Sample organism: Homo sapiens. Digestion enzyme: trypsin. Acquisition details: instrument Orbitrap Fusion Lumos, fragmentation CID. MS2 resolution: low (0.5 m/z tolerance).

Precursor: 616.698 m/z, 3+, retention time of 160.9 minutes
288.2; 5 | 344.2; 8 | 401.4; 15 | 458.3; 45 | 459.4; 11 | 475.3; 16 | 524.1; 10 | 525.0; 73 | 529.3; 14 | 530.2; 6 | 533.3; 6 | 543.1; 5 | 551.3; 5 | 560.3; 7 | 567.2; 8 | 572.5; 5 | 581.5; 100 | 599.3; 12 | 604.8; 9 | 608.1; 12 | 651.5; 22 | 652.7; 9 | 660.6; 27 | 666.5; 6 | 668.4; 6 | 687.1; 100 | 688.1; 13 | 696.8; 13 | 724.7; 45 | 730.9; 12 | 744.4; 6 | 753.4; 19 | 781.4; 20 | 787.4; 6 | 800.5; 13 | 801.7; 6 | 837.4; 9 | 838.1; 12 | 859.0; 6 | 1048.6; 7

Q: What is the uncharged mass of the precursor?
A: 1847.072 Da = 3 × (m/z − 1.00728).

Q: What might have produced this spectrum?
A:
1. [TMT6plex]-YSAVLDAVIASAGLLR (99%)

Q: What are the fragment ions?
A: 288.2 (y2); 344.2 (y7²⁺); 458.3 (y4); 459.4 (y4 13C); 475.3 (b7²⁺); 525.0 (b8²⁺); 529.3 (y5); 530.2 (y5 13C); 533.3 (b3-H2O); 551.3 (b3); 572.5 (b9-H2O²⁺); 581.5 (b9²⁺); 608.1 (b10-H2O²⁺); 651.5 (b11-H2O²⁺); 660.6 (b11²⁺); 687.1 (b12-H2O²⁺); 724.7 (b13²⁺); 781.4 (b14²⁺); 800.5 (y8); 801.7 (y8 13C); 837.4 (b15²⁺); 1048.6 (b8)

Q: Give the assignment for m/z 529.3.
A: Identity of m/z 529.3: y5 - the last 5 residues (AGLLR), charge 1+.

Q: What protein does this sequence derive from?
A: 28S rRNA (cytosine-C(5))-methyltransferase (NSUN5, Q96P11), residues 46 to 61.

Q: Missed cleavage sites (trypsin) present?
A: There are none.

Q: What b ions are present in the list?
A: b3, b7, b8, b9, b11, b13, b14 and b15.